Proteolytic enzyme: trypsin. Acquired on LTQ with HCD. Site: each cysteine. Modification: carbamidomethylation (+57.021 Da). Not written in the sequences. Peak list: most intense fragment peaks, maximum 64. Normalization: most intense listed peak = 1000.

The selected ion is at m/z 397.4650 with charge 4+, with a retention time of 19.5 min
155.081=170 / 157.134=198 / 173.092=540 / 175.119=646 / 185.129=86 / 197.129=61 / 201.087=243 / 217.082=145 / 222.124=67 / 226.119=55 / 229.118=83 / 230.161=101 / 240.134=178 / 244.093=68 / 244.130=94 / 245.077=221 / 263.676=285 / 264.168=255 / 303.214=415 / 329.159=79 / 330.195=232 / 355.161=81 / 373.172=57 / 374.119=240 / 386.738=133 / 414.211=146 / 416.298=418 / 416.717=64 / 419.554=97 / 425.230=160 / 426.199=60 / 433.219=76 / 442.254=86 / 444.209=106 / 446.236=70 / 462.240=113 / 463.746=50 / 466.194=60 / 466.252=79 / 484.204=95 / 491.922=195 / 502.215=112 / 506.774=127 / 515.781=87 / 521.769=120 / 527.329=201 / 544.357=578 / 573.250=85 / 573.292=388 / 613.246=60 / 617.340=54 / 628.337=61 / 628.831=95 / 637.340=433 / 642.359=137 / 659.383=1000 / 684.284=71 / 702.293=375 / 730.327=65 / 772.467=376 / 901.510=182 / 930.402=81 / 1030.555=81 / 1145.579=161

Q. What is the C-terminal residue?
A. R = arginine.

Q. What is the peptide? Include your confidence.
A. {"IAEKDEEIDQLKR": "confident, 99%"}

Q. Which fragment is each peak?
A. 175.12 y1, 303.21 y2, 416.30 y3, 544.36 y4, 659.38 y5, 330.20 y5²⁺, 772.47 y6, 386.74 y6²⁺, 901.51 y7, 1030.56 y8, 515.78 y8²⁺, 1145.58 y9, 573.29 y9²⁺, 637.34 y10²⁺, 425.23 y10³⁺, 491.92 y12³⁺, 185.13 b2, 527.33 y4-NH3, 264.17 y4-NH3²⁺, 642.36 y5-NH3, 442.25 y7-H2O²⁺, 506.77 y8-H2O²⁺, 628.34 y10-H2O²⁺, 628.83 y10-NH3²⁺, 157.13 a2, 173.09 internal AE-CO, 201.09 internal AE, 217.08 internal DE-CO, 229.12 internal ID, 244.09 internal DQ, 244.13 internal KD, 245.08 internal DE, 355.16 internal EKD-H2O, 373.17 internal EKD, 374.12 internal DEE, 444.21 internal AEKD, 502.22 internal EKDE

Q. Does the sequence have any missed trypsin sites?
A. Count: 2. Location: after K4 and K12.

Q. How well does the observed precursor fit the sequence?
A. Theoretical m/z 397.4651; mass error -0.2 ppm.